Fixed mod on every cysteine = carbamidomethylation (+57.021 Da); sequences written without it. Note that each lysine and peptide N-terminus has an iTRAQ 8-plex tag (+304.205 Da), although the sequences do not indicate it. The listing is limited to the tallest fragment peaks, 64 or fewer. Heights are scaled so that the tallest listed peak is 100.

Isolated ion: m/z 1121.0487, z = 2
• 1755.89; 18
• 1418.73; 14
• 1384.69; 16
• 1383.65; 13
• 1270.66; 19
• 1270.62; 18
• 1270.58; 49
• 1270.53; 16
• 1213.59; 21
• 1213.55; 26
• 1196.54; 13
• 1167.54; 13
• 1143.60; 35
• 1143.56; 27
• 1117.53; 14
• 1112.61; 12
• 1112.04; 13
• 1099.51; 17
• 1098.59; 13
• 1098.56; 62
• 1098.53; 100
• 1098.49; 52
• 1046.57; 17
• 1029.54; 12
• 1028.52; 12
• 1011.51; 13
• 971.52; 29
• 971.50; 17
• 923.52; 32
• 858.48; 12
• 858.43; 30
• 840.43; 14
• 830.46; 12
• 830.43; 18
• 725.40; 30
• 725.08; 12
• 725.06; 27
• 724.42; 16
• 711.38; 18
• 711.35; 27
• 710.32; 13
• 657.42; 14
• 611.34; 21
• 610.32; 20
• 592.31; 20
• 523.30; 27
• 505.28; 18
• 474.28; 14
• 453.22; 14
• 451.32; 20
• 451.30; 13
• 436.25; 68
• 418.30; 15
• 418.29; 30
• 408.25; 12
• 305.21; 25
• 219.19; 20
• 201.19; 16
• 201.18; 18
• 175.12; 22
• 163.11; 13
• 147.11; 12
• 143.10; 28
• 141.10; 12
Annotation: 175.12 y1 +R | 453.22 y3 +MF | 710.32 y5 +QE | 1011.51 y8 +TSI | 1098.53 y9 +S | 1213.55 y10 +N[Deamidated] | 1270.58 y11 +G | 1383.65 y12 +I | 610.32 b3 +M[Oxidation]AS | 711.35 b4 +T | 858.43 b5 +F | 971.52 b6 +I | 1028.52 b7 +G | 1143.56 b8 +N[Deamidated] | 1196.54 y10-NH3 | 505.28 b2-H2O | 592.31 b3-H2O | 840.43 b5-H2O | 1213.59 b9-NH3 | 830.43 a5 | 1112.04 prec-H2O(2+) | 305.21 intact tag
Top hit: M[Oxidation]ASTFIGN[Deamidated]STSIQEMFR
Conf.: 99%
Other candidates: none
PTMs: oxidation on M1 and deamidation on N8
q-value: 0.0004

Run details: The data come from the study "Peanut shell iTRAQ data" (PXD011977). The sample derives from Arachis hypogaea. Sample details: run type: fraction series; material: shell; extract: high-pH reversed-phase peptide fraction; itraq channels: mixed treatment conditions. The proteins underwent trypsin digestion. MS instrument: TripleTOF 5600.